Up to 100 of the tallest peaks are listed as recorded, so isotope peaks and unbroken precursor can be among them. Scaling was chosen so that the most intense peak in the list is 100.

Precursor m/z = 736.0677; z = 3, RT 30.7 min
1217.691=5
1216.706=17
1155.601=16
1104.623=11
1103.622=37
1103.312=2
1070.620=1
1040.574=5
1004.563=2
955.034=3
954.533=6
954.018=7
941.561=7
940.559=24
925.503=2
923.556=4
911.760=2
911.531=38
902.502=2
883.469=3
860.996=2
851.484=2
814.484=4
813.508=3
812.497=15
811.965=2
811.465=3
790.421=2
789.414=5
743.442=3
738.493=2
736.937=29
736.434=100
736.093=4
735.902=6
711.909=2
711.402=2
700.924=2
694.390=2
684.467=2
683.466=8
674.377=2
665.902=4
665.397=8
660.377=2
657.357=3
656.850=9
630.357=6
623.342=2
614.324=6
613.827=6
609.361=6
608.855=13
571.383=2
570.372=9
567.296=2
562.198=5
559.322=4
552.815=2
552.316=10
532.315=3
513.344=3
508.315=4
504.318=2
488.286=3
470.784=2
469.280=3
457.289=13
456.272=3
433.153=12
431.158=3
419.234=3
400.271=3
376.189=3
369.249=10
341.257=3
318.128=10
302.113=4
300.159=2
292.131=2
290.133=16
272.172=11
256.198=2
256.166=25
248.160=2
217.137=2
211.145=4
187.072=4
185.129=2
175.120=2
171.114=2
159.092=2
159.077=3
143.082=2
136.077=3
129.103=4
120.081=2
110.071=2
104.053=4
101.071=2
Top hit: DALGEVTVHVDFGQPKPIVGK - 90%
Modified residues: none | Molecular formula: C100H160N26O30 | Calculated mass: 2205.1794 Da | Precursor mass error: +0.9 ppm | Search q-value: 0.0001 | Protein's organism: Akkermansia muciniphila
Fragment ions: 101.071 immonium Q; 110.071 immonium H; 120.081 immonium F; 129.103 y1-H2O; 159.077 a2; 187.072 b2; 300.159 b3; 513.344 y5; 711.402 y13++; 711.909 y13++ isotope; 738.493 y7; 811.465 y15++; 811.965 y15++ isotope; 860.996 y16++; 923.556 y9; 925.503 y17++; 954.018 y18++; 1070.620 y10
Apparently also in the isolation window: AAILYQEILGKPR, 2+, precursor 736.44. Ions: 143.082 b2; 175.120 y1; 256.166 b3; 272.172 y2; 369.249 b4; 400.271 y3; 457.289 y4; 532.315 b5; 570.372 y5; 660.377 b6; 789.414 b7; 812.497 y7; 902.502 b8; 940.559 y8; 1103.622 y9; 1216.706 y10

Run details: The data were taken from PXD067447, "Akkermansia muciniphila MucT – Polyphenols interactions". Sample origin: Akkermansia muciniphila ATCC BAA-835. Sample details: strain: MucT (ATCC BAA-835); material: cells; medium: basal medium; treatment: vehicle control; time: 12 h. The digesting enzyme was trypsin. Fragmentation by HCD; spectra measured on Orbitrap Exploris 480.